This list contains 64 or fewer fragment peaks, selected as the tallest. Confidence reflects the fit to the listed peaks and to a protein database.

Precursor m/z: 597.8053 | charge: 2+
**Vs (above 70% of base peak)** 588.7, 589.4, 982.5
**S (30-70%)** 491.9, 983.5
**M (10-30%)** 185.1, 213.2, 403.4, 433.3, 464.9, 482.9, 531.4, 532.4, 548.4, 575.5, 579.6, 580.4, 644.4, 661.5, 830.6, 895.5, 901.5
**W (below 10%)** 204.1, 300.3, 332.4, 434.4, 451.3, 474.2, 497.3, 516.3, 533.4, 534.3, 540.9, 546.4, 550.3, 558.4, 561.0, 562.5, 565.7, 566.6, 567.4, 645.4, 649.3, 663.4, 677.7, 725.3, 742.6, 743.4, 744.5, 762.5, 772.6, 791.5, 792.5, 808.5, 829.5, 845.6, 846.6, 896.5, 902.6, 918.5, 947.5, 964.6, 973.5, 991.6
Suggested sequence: VLSSM[+15.9949]DLTQGK
Probability: 0.99
Calculated monoisotopic mass: 1193.5962 Da
Mass error: -0.1 ppm
Share of listed intensity explained: 58%
Backbone bonds with an ion: 9 of 10
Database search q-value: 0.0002
Neutral mass: 1193.596 Da
Stretches of unproven order: G10-K11
Peak identities: a2 (185.1); y2 (204.1); b2 (213.2); b3 (300.3); y3 (332.4); y4 (433.3); y4 iso1 (434.4); y9-H2O(2+) (482.9); y9(2+) (491.9); b5-H2O (516.3); y5 (546.4); y10(2+) (548.4); prec-H2O(2+) (588.7); y6-NH3 (644.4); y6-NH3 iso1 (645.4); b6 (649.3); y6 (661.5); b7 (762.5); y7-NH3 (791.5); y7 (808.5); b8-H2O (845.6); y8 (895.5); y8 iso1 (896.5); y9-H2O (964.6); b9-H2O (973.5); y9 (982.5); y9 iso1 (983.5); b9 (991.6)

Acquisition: The study covers Bathymodiolus thermophilus and Bathymodiolus azoricus. The sample: material: gill tissue. The proteins had been digested by trypsin. Fragment masses are of low resolution, good to about 0.5 m/z.